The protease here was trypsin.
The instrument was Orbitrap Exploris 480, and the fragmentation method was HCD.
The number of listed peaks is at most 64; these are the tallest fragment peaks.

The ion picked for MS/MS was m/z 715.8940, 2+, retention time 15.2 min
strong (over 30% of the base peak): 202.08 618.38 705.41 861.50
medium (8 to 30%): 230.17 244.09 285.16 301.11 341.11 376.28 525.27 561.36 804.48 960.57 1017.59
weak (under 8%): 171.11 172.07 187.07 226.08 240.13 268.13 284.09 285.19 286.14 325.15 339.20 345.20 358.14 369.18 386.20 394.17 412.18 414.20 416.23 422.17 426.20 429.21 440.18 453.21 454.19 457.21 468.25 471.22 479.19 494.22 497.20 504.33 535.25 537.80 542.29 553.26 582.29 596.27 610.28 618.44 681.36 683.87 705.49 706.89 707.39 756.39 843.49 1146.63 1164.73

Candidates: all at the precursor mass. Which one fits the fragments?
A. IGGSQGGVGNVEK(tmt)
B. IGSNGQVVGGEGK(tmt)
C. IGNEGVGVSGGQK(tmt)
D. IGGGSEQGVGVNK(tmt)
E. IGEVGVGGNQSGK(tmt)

(C)
In terms of matched b and y ions, the counts are 2 for A, 3 for B, 14 for C, 4 for D and 2 for E.

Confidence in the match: 0.99
Peak assignments:
861.50 y7
705.41 y5
618.38 y4
1017.59 y9
376.28 y1
230.17 cleaved tag
804.48 y6
561.36 y3
301.11 internal GNE
285.16 b3
960.57 y8
244.09 internal NE
504.33 y2
172.07 internal GN
553.26 b6-NH3
843.49 y7-H2O
171.11 b2
358.14 internal GNEG
707.39 parent-NH3(2+)
471.22 b5
610.28 b7-NH3
386.20 a4
454.19 b5-NH3
226.08 internal NE-H2O
414.20 b4
706.89 parent-H2O(2+)
1146.63 y10
286.14 internal EGV
268.13 b3-NH3
453.21 b5-H2O
187.07 internal EG